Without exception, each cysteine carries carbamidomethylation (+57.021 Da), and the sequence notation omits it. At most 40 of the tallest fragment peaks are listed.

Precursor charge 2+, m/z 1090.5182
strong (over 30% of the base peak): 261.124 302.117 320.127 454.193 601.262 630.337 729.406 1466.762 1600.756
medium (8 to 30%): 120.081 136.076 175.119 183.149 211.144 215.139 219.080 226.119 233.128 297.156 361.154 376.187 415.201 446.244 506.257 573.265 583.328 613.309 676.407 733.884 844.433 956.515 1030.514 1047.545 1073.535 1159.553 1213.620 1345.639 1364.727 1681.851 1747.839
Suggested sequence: SMTLFPSAWEWDVPPNFR
Probability correct: 99%
PTMs: none | Formula: C103H142N24O27S | Mass error: +1.0 ppm | Bond coverage: 11 of 17 | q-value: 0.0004 | Order not fixed by the main ion series: S1-M2, P6-A8, P14-F17
Peak identities: 175.119 -> y1 | 630.337 -> y5 | 729.406 -> y6 | 844.433 -> y7 | 1030.514 -> y8 | 1159.553 -> y9 | 1345.639 -> y10 | 1600.756 -> y13 | 1747.839 -> y14 | 219.080 -> b2 | 320.127 -> b3 | 613.309 -> y5-NH3 | 302.117 -> b3-H2O | 415.201 -> b4-H2O | 215.139 -> int(TL) | 120.081 -> imm. F

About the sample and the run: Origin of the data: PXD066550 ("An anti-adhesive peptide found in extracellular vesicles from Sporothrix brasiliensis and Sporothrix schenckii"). In terms of species, the sample is from Sporothrix sp. Extracellular vesicles were isolated from two sporotrichosis agents, Sporothrix brasiliensis and Sporothrix schenckii, grown on solid medium, and their protein cargo was characterised by label-free proteomics to find shared and species-specific components. Three biological replicates per species were run, mostly in technical duplicate. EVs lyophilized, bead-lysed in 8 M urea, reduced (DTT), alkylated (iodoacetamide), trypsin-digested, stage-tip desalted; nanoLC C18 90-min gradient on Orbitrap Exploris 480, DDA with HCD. The digesting enzyme was trypsin. Acquisition: HCD on Orbitrap Exploris 480.